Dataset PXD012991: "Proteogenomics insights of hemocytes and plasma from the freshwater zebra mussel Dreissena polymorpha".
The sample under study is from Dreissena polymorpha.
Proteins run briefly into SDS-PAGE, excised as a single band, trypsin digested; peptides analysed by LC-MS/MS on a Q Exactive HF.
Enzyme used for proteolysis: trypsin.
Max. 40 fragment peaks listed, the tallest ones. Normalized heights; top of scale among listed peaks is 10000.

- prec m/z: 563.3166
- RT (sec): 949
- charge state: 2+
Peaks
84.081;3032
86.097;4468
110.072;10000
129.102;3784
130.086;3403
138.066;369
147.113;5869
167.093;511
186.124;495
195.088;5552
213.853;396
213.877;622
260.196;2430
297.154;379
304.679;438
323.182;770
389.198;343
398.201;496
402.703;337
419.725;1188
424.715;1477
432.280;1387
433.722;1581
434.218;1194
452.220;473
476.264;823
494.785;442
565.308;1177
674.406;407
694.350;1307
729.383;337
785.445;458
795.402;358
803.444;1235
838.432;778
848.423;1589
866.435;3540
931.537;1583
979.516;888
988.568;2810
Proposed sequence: HGKEIETAIK
Estimated confidence: very high
Other candidates: -
PTMs: none
Mass error: -0.3 ppm
Matched intensity: 92%
Taxon: Dreissena polymorpha
Observed mass: 1124.619 Da
Stretches of unproven order: none
Identified fragments:
- Imm-K-NH3, 84.08
- Imm-L/I, 86.10
- Imm-H, 110.07
- y1-H2O, 129.10
- y1-NH3, 130.09
- y1, 147.11
- a2, 167.09
- int GK, 186.12
- b2, 195.09
- y2, 260.20
- b3, 323.18
- b7-H2O^2, 389.20
- b7^2, 398.20
- b8-H2O^2, 424.72
- y4, 432.28
- b8^2, 433.72
- b4-H2O, 434.22
- b4, 452.22
- y9^2, 494.79
- b5, 565.31
- y6, 674.41
- b6, 694.35
- y7-H2O, 785.45
- b7, 795.40
- y7, 803.44
- b8-H2O, 848.42
- b8, 866.44
- y8, 931.54
- b9, 979.52
- y9, 988.57